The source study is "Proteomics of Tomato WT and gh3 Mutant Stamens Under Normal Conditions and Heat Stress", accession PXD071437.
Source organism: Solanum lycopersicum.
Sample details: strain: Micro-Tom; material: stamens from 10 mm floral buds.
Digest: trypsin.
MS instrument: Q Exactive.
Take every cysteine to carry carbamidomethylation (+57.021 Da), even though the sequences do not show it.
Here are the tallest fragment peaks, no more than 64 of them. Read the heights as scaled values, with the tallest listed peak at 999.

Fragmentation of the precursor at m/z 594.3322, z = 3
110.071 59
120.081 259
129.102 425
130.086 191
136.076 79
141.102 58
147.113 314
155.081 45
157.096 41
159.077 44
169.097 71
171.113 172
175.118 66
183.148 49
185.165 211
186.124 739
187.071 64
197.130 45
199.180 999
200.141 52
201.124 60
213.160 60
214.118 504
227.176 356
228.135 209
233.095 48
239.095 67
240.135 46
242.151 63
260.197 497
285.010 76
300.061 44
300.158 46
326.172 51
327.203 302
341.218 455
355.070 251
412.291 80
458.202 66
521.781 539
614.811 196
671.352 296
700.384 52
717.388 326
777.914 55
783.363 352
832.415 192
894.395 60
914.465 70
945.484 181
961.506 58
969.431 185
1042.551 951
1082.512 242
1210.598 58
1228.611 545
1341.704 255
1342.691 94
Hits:
  IINVIGEPIDERGDLK - high, 99%
Formula: C78H133N21O26
Calculated monoisotopic mass: 1779.9731 Da
Error: +1.0 ppm
Source protein: ATP synthase subunit beta (LOC101264167, A0A3Q7FAC9)
Position in protein: 164-179
Assigned peaks:
a2 199.18
y9 1042.55
NV-CO internal 186.12
y11 1228.61
y9²⁺ 521.78
NV internal 214.12
y2 260.20
b3 341.22
y1-H2O 129.10
b2 227.18
y6 717.39
y1 147.11
INV internal 327.20
y12²⁺ 671.35
y12 1341.70
VI-CO internal 185.17
IN internal 228.14
y11²⁺ 614.81
y7 832.42
y1-NH3 130.09
IG internal 171.11
DERG internal 458.20
GE internal 187.07
VI internal 213.16
y11-H2O 1210.60
y14²⁺ 777.91
IN-CO internal 200.14
PID internal 326.17
IGE internal 300.16
GE-CO internal 159.08